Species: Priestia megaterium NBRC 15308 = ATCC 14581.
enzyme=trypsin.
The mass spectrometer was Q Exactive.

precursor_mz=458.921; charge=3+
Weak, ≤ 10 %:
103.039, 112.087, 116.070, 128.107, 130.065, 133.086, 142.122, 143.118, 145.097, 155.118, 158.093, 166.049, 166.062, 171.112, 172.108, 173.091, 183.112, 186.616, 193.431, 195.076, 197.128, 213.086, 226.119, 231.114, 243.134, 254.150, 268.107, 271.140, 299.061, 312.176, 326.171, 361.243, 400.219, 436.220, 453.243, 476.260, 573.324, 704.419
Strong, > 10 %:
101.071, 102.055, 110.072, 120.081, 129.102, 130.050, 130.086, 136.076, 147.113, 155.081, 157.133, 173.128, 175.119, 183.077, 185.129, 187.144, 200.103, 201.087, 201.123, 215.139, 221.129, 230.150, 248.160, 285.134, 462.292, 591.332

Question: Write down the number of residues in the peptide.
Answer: Residue count: 13.

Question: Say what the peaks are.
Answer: 147.11 [y1] | 248.16 [y2] | 361.24 [y3] | 462.29 [y4] | 591.33 [y5] | 704.42 [y6] | 201.12 [b2] | 400.22 [b4] | 129.10 [y1-H2O] | 130.09 [y1-NH3] | 230.15 [y2-H2O] | 116.07 [y2-NH3++] | 573.32 [y5-H2O] | 183.11 [b2-H2O] | 254.15 [b3-H2O] | 173.13 [a2] | 453.24 [precursor-NH3+++] | 271.14 [internal AQA] | 101.07 [immonium Q] | 102.06 [immonium E]

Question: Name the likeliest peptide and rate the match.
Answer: TVAQAEALETITK
Match confidence: 99%

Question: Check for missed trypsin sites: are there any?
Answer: It has none.

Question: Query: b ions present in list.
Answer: b2 and b4.

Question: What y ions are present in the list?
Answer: y1, y2, y3, y4, y5 and y6.

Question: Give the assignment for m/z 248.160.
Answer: Ion: y2. m/z: 248.160. Corresponds to the last 2 residues (TK), charge 1+.